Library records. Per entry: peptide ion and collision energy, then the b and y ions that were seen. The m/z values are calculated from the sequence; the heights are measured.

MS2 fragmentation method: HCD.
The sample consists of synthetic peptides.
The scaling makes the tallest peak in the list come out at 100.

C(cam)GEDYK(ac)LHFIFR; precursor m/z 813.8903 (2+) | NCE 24
175.119 <26> (y(1)+)
322.187 <27> (y(2)+)
435.271 <16> (y(3)+)
462.129 <26> (b(4)+)
582.340 <53> (y(4)+)
583.329 <17> (y(8)++)
640.843 <23> (y(9)++)
719.399 <100> (y(5)+)
832.483 <65> (y(6)+)
908.382 <22> (b(7)+)
1002.588 <24> (y(7)+)
1045.441 <20> (b(8)+)
1165.652 <17> (y(8)+)
1192.509 <21> (b(9)+)
1280.679 <22> (y(9)+)
1305.593 <21> (b(10)+)

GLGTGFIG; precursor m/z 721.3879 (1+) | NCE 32
171.113 <52> (b(2)+)
189.123 <70> (y(2)+)
228.134 <43> (b(3)+)
329.182 <48> (b(4)+)
336.192 <22> (y(3)+)
386.203 <35> (b(5)+)
393.213 <9> (y(4)+)
494.261 <9> (y(5)+)
533.272 <100> (b(6)+)
551.282 <13> (y(6)+)
646.356 <26> (b(7)+)

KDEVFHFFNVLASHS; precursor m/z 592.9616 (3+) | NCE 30
243.109 <54> (y(2)+)
244.129 <8> (b(2)+)
330.141 <35> (y(3)+)
378.687 <100> (b(6)++)
401.178 <50> (y(4)+)
452.222 <65> (b(7)++)
472.240 <8> (b(4)+)
511.259 <4> (y(9)++)
514.262 <73> (y(5)+)
525.756 <31> (b(8)++)
579.788 <23> (y(10)++)
582.777 <62> (b(9)++)
613.330 <27> (y(6)+)
619.309 <46> (b(5)+)
632.311 <69> (b(10)++)
653.322 <15> (y(11)++)
688.854 <19> (b(11)++)
702.857 <12> (y(12)++)
724.372 <27> (b(12)++)
727.373 <58> (y(7)+)
756.367 <69> (b(6)+)
767.378 <19> (y(13)++)
767.888 <35> (b(13)++)
824.891 <77> (y(14)++)
874.442 <58> (y(8)+)
903.436 <12> (b(7)+)
1021.510 <27> (y(9)+)
1164.547 <4> (b(9)+)

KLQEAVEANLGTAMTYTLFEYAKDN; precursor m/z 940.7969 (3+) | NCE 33
133.061 <32> (y(1)+)
242.186 <8> (b(2)+)
248.088 <28> (y(2)+)
370.245 <13> (b(3)+)
376.183 <100> (y(3)+)
399.721 <9> (b(7)++)
435.240 <9> (b(8)++)
447.220 <58> (y(4)+)
492.261 <25> (b(9)++)
499.287 <11> (b(4)+)
548.803 <23> (b(10)++)
570.325 <25> (b(5)+)
577.314 <8> (b(11)++)
610.283 <57> (y(5)+)
627.838 <19> (b(12)++)
663.357 <8> (b(13)++)
669.393 <57> (b(6)+)
728.877 <8> (b(14)++)
739.326 <34> (y(6)+)
779.401 <17> (b(15)++)
798.436 <38> (b(7)+)
886.394 <49> (y(7)+)
911.456 <8> (b(17)++)
983.516 <66> (b(9)+)
999.478 <17> (y(8)+)
1096.600 <19> (b(10)+)
1100.526 <21> (y(9)+)
1153.621 <8> (b(11)+)
1254.669 <6> (b(12)+)
1263.589 <13> (y(10)+)
1325.706 <11> (b(13)+)

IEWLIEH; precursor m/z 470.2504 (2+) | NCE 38
156.077 <100> (y(1)+)
243.134 <28> (b(2)+)
285.119 <51> (y(2)+)
398.203 <33> (y(3)+)
429.213 <16> (b(3)+)
511.287 <23> (y(4)+)
542.297 <5> (b(4)+)
697.367 <12> (y(5)+)
826.409 <3> (y(6)+)

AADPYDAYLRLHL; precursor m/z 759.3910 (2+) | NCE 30
143.081 <11> (b(2)+)
258.108 <16> (b(3)+)
269.161 <13> (y(2)+)
355.161 <7> (b(4)+)
382.245 <2> (y(3)+)
518.225 <3> (b(5)+)
538.346 <14> (y(4)+)
582.314 <3> (y(9)++)
630.840 <100> (y(10)++)
633.251 <4> (b(6)+)
651.430 <12> (y(5)+)
688.354 <19> (y(11)++)
693.844 <6> (b(12)++)
704.289 <4> (b(7)+)
723.872 <3> (y(12)++)
814.493 <19> (y(6)+)
867.352 <3> (b(8)+)
885.531 <31> (y(7)+)
1000.557 <33> (y(8)+)
1136.537 <4> (b(10)+)
1163.621 <18> (y(9)+)
1249.621 <8> (b(11)+)
1260.674 <27> (y(10)+)

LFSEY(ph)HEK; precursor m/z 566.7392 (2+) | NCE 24
147.113 <2> (y(1)+)
261.160 <30> (b(2)+)
276.155 <2> (y(2)+)
348.192 <4> (b(3)+)
413.214 <2> (y(3)+)
436.663 <24> (y(6)++)
510.197 <38> (y(7)++)
656.244 <6> (y(4)+)
785.287 <8> (y(5)+)
857.323 <2> (b(6)+)
872.319 <100> (y(6)+)
986.366 <4> (b(7)+)
1019.387 <10> (y(7)+)

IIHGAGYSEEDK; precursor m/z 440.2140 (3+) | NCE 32
147.113 <23> (y(1)+)
227.175 <2> (b(2)+)
262.140 <51> (y(2)+)
304.132 <8> (y(5)++)
364.234 <22> (b(3)+)
385.664 <2> (y(6)++)
391.182 <30> (y(3)+)
421.256 <9> (b(4)+)
492.293 <10> (b(5)+)
520.225 <36> (y(4)+)
546.733 <17> (y(10)++)
549.314 <51> (b(6)+)
603.275 <2> (y(11)++)
607.257 <100> (y(5)+)
712.378 <16> (b(7)+)
770.320 <3> (y(6)+)
799.410 <2> (b(8)+)
827.342 <6> (y(7)+)
955.400 <11> (y(9)+)

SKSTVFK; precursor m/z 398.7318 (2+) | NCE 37
147.113 <58> (y(1)+)
216.134 <23> (b(2)+)
294.181 <100> (y(2)+)
303.166 <4> (b(3)+)
355.216 <3> (y(6)++)
393.250 <16> (y(3)+)
404.214 <3> (b(4)+)
494.297 <8> (y(4)+)
503.282 <4> (b(5)+)
581.329 <47> (y(5)+)
709.424 <2> (y(6)+)

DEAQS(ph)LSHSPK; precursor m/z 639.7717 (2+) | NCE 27
147.113 <6> (y(1)+)
244.166 <52> (y(2)+)
245.077 <87> (b(2)+)
316.114 <37> (b(3)+)
331.198 <46> (y(3)+)
444.173 <11> (b(4)+)
468.257 <15> (y(4)+)
482.218 <11> (y(8)++)
517.737 <100> (y(9)++)
555.289 <45> (y(5)+)
668.373 <28> (y(6)+)
811.287 <2> (b(7)+)
835.371 <48> (y(7)+)
948.346 <11> (b(8)+)
963.430 <7> (y(8)+)
1034.467 <21> (y(9)+)
1035.378 <17> (b(9)+)

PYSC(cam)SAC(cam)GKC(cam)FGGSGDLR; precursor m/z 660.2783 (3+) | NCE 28
175.119 <3> (y(1)+)
261.123 <26> (b(2)+)
288.203 <68> (y(2)+)
348.155 <9> (b(3)+)
460.251 <2> (y(4)+)
484.716 <4> (y(9)++)
508.186 <4> (b(4)+)
547.283 <3> (y(5)+)
548.764 <2> (y(10)++)
577.275 <4> (y(11)++)
586.220 <9> (b(10)++)
595.218 <2> (b(5)+)
604.305 <9> (y(6)+)
657.290 <8> (y(12)++)
661.326 <32> (y(7)+)
666.255 <4> (b(6)+)
692.808 <8> (y(13)++)
736.324 <15> (y(14)++)
808.395 <24> (y(8)+)
816.340 <18> (y(15)++)
826.286 <4> (b(7)+)
846.316 <28> (b(16)++)
859.856 <100> (y(16)++)
883.307 <2> (b(8)+)
941.387 <40> (y(17)++)
968.425 <22> (y(9)+)
1011.402 <5> (b(9)+)
1096.520 <2> (y(10)+)
1153.542 <5> (y(11)+)
1171.433 <1> (b(10)+)
1313.573 <2> (y(12)+)

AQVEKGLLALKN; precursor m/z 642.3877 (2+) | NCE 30
133.061 <9> (y(1)+)
200.103 <100> (b(2)+)
261.156 <87> (y(2)+)
299.171 <36> (b(3)+)
374.240 <18> (y(3)+)
428.214 <16> (b(4)+)
445.277 <9> (y(4)+)
542.840 <16> (y(10)++)
606.869 <14> (y(11)++)
613.330 <11> (b(6)+)
726.414 <11> (b(7)+)
728.466 <32> (y(7)+)
839.499 <23> (b(8)+)
856.561 <19> (y(8)+)
910.536 <58> (b(9)+)
985.604 <34> (y(9)+)
1023.620 <57> (b(10)+)
1084.672 <31> (y(10)+)

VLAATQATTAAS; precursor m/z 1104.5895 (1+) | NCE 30
177.087 <2> (y(2)+)
213.160 <37> (b(2)+)
248.124 <2> (y(3)+)
284.197 <75> (b(3)+)
355.234 <50> (b(4)+)
456.282 <44> (b(5)+)
584.340 <72> (b(6)+)
655.377 <100> (b(7)+)
756.425 <20> (b(8)+)
857.473 <11> (b(9)+)
928.510 <9> (b(10)+)
999.547 <5> (b(11)+)

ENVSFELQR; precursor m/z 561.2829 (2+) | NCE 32
175.119 <12> (y(1)+)
244.093 <46> (b(2)+)
303.178 <11> (y(2)+)
343.161 <6> (b(3)+)
346.690 <2> (y(5)++)
390.206 <1> (y(6)++)
416.262 <24> (y(3)+)
545.304 <38> (y(4)+)
692.373 <49> (y(5)+)
779.405 <100> (y(6)+)
878.473 <24> (y(7)+)
992.516 <1> (y(8)+)